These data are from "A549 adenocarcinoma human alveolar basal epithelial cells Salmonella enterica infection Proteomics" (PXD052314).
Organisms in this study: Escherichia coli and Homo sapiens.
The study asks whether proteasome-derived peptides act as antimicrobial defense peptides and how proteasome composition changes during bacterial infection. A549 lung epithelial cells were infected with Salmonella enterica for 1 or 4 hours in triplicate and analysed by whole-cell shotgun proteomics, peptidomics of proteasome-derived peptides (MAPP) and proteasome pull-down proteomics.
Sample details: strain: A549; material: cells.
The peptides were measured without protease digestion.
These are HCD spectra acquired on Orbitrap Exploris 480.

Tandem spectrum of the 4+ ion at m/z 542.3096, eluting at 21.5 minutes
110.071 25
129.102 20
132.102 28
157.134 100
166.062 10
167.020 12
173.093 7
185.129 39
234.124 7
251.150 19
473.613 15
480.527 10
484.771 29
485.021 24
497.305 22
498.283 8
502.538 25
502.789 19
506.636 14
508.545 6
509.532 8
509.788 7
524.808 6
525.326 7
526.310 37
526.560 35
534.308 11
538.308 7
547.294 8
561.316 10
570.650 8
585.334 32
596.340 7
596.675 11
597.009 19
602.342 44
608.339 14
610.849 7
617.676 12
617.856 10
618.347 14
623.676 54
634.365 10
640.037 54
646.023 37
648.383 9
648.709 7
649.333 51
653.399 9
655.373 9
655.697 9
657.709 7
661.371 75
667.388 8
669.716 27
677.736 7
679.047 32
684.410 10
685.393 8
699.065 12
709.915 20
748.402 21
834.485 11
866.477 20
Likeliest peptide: ALIHKERKKANEVDRM(ox)VL
Reliability: firm, 99%
Modifications: oxidation on M16; Monoisotopic mass: 2165.2103 Da; Precursor mass error: -0.5 ppm; Intensity explained: 56%; Residues the ladder does not order: K5-E12
Peaks accounted for:
ion	m/z
H immonium	110.071
y1	132.102
a2	157.134
b2	185.129
int. IH	251.150
b12^3	473.613
b13^3	506.636
precursor-CH4SO^4	526.310
precursor-CH4SO^4+i	526.560
y4	534.308
y5-CH4SO	585.334
b15^3	597.009
y15^3	623.676
b16^3	646.023
y5	649.333
y16^3	661.371
b17^3	679.047
y17^3	699.065
b12^2	709.915
y6	748.402
y14-CH4SO^2	834.485
y14^2	866.477